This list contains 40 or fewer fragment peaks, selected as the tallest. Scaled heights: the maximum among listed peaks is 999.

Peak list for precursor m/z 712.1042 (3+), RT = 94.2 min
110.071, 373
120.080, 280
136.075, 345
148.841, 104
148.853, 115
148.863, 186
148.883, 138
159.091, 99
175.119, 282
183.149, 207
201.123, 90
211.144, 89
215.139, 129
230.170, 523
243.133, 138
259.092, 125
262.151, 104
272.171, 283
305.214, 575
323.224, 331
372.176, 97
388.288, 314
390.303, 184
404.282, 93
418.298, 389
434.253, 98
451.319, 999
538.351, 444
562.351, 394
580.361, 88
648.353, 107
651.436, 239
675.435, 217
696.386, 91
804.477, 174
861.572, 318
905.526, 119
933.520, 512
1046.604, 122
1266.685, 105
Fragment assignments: 451.319 y1, 538.351 y2, 651.436 y3, 861.572 y5, 562.351 b2, 675.435 b3, 804.477 b4, 933.520 b5, 1046.604 b6, 905.526 a5, 372.176 internal ELE, 305.214 intact tag
Assignment: K(tmtpro)ELEEIVQPIISK(tmtpro), probability 99%
Modified residues: a TMTpro tag on K1 and a TMTpro tag on K13; Precursor error: +0.1 ppm; Bond coverage: 9 of 12; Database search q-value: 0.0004; Species: Mus musculus; Precursor neutral mass: 2133.291 Da; Order not fixed by the main ion series: K1-E2, V7-Q8, P9-I10

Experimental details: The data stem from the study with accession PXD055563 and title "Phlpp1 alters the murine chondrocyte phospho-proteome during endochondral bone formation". The analysed material came from Mus musculus. Recorded for this sample: material: chondrocytes; extract: total protein (unenriched); fraction: 06. Proteolysis: trypsin. Instrument for these spectra: Orbitrap Fusion Lumos.